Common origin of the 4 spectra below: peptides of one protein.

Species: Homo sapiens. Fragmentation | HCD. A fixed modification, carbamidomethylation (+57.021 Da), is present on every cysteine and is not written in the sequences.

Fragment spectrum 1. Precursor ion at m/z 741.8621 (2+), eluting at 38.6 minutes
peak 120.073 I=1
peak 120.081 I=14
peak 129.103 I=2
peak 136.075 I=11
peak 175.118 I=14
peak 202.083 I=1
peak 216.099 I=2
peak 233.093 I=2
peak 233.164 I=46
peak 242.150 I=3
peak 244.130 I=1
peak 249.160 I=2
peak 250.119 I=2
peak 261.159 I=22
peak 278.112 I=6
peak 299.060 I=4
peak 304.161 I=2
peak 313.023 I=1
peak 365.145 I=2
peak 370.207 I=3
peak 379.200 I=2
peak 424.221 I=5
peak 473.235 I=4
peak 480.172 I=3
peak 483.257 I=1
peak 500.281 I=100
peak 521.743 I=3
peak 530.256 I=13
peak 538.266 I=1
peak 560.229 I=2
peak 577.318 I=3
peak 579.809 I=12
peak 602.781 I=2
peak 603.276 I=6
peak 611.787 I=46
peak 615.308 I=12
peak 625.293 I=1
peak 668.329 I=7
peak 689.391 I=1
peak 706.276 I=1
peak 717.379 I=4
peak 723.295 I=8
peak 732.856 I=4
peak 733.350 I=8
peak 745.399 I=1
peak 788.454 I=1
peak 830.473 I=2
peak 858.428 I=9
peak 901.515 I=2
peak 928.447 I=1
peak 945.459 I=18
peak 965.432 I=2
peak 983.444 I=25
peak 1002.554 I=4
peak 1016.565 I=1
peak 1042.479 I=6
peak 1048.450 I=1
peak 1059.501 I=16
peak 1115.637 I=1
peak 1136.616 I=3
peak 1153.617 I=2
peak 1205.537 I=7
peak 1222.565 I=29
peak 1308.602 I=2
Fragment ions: y1 +R 175.118; y2 +E 304.161; y4 +PV 500.281; y5 +D 615.308; y7 +DK 858.428; y8 +S 945.459; y8++ 473.235; y9 +N 1059.501; y9++ 530.256; y10 +Y 1222.565; y10++ 611.787; y11++ +I 668.329; b2 +FI 261.159; b3 +Y 424.221; b4 +N 538.266; b5 +S 625.293; b8 +DKD 983.444; b11 +PVE 1308.602; y4-NH3 483.257; y9-NH3 1042.479; y9-NH3++ 521.743; y10-NH3 1205.537; y10-H2O++ 602.781; y10-NH3++ 603.276; b6-NH3 723.295; b8-H2O 965.432; a2 233.164; precursor-H2O++ 732.856; precursor-NH3++ 733.350; internal-NS 202.083; internal-DK 244.130; internal-YN-CO 250.119; internal-YN 278.112; internal-YNS 365.145; internal-YNSD 480.172; imm(F) 120.081; imm(Y) 136.075
Shortlist:
* FIYNSDKDPVER [99%]

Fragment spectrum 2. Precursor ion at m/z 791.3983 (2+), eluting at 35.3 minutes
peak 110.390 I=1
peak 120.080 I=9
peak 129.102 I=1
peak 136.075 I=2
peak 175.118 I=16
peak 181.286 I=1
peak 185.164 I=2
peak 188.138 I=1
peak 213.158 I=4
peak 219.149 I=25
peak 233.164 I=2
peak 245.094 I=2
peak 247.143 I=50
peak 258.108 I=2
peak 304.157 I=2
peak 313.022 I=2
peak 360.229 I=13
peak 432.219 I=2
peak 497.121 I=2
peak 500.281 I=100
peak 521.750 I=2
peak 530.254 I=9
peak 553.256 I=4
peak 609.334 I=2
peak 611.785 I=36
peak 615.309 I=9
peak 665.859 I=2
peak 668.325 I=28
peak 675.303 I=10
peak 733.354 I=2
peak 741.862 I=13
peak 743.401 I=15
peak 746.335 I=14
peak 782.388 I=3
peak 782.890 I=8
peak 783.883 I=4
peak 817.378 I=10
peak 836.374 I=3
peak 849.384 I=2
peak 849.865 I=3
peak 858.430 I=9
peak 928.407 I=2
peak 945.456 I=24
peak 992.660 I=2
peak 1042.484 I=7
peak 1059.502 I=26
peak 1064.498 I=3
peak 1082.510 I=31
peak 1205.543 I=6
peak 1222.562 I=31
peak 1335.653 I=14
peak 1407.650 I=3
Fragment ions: y1 +R 175.118; y2 +E 304.157; y4 +PV 500.281; y5 +D 615.309; y6 +K 743.401; y7 +D 858.430; y8 +S 945.456; y9 +N 1059.502; y9++ 530.254; y10 +Y 1222.562; y10++ 611.785; y11 +I 1335.653; y11++ 668.325; y12++ +F 741.862; b2 +VF 247.143; b3 +I 360.229; b9 1082.510; y9-NH3 1042.484; y10-NH3 1205.543; y12-NH3++ 733.354; b9-H2O 1064.498; a2 219.149; precursor-H2O++ 782.388; precursor-NH3++ 782.890; imm(F) 120.080; imm(Y) 136.075
Shortlist:
* VFIYNSDKDPVER [99%]

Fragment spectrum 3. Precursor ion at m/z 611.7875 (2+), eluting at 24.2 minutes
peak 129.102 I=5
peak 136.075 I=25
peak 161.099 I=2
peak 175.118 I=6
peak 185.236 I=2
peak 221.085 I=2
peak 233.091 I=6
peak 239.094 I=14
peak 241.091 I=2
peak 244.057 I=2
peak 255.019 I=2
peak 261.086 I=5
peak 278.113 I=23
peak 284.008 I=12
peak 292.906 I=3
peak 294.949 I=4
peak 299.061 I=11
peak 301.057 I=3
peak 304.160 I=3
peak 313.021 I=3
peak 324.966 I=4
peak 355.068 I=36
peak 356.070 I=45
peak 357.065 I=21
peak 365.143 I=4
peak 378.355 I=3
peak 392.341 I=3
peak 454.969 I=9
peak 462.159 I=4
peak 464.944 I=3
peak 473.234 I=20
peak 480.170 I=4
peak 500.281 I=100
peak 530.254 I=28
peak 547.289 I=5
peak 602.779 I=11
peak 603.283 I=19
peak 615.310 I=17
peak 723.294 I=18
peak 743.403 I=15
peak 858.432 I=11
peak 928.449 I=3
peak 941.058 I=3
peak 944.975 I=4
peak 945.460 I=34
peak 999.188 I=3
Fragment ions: y1 +R 175.118; y2 +E 304.160; y4 +PV 500.281; y5 +D 615.310; y6 +K 743.403; y7 +D 858.432; y8 +S 945.460; y8++ 473.234; y9++ +N 530.254; b2 +YN 278.113; b3 +S 365.143; b4 +D 480.170; b6 +KD 723.294; b2-NH3 261.086; b4-H2O 462.159; precursor-H2O++ 602.779; imm(Y) 136.075
Shortlist:
* YNSDKDPVER [99%]

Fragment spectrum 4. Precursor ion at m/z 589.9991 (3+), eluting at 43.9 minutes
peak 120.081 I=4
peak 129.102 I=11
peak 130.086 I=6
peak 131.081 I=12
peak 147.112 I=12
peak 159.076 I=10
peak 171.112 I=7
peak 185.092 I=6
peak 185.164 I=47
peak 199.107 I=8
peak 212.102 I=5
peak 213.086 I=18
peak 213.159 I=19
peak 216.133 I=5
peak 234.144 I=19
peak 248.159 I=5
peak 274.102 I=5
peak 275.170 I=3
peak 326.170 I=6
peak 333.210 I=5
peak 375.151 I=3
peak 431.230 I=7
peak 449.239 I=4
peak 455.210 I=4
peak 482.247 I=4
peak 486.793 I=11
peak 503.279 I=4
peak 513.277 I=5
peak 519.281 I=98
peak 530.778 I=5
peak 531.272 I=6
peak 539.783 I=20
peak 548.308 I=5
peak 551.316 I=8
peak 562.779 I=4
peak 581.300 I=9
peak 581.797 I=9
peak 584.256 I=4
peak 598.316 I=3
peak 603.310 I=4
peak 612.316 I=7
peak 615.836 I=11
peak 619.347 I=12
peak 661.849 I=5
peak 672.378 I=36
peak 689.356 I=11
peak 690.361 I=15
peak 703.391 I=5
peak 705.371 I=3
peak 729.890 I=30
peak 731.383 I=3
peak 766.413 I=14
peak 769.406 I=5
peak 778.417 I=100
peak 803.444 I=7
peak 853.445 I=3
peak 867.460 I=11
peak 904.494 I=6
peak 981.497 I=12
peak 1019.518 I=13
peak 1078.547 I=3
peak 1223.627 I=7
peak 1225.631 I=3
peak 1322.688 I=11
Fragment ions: y1 +K 147.112; y2 +S 234.144; y3 +V 333.210; y7 703.391; y9++ +IR 486.793; y10++ +E 551.316; y11++ +E 615.836; y12++ +I 672.378; y13++ +D 729.890; y14++ +P 778.417; y14+++ 519.281; b2 +LV 213.159; y1-H2O 129.102; y1-NH3 130.086; y2-H2O 216.133; y14-H2O++ 769.406; a2 185.164; internal-PS 185.092; internal-PD 213.086; internal-PDI 326.170; internal-PDIE 455.210; internal-PDIEE 584.256
Shortlist:
* LVPDIEEIRPSSVVSK [99%]

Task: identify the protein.
Kinesin-like protein KIF1B (KIF1B, O60333).